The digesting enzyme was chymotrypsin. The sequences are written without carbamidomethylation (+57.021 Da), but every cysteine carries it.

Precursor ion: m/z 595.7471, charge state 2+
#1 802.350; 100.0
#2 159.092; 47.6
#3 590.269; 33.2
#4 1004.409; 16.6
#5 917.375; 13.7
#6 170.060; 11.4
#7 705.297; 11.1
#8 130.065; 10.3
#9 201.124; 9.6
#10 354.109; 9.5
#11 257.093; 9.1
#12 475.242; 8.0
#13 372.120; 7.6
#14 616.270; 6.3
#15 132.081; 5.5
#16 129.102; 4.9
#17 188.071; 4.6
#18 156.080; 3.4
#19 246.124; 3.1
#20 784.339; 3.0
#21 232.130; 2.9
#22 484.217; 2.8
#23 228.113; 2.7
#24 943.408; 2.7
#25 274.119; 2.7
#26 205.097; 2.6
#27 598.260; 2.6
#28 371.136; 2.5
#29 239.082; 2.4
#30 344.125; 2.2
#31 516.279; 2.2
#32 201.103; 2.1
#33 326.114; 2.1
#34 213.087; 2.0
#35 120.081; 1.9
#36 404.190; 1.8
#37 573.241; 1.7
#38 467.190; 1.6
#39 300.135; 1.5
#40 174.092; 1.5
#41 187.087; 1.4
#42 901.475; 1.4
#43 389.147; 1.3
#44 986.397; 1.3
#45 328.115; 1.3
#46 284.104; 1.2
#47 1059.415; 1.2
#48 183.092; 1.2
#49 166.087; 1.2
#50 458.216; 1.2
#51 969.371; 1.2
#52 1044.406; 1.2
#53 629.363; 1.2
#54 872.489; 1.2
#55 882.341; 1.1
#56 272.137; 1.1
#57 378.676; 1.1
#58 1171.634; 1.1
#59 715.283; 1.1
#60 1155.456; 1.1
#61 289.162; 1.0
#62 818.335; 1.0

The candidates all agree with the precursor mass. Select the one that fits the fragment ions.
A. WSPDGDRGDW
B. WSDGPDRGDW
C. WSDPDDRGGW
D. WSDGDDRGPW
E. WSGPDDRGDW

C
Matches (b and y ions) = 6 for A, 7 for B, 10 for C, 7 for D and 5 for E.

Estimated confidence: almost certain
Matched peaks:
159.092 → Imm-W
187.087 → y1-H2O
205.097 → y1
213.087 → int(DP)
246.124 → a2
272.137 → int(DR)
274.119 → b2
328.115 → int(DPD)
371.136 → b3-H2O
389.147 → b3
458.216 → y4-NH3
475.242 → y4
484.217 → int(PDDR)
573.241 → y5-NH3
590.269 → y5
598.260 → int(PDDRGG)
705.297 → y6
784.339 → y7-H2O
802.350 → y7
917.375 → y8
969.371 → b9-NH3
986.397 → b9
1004.409 → y9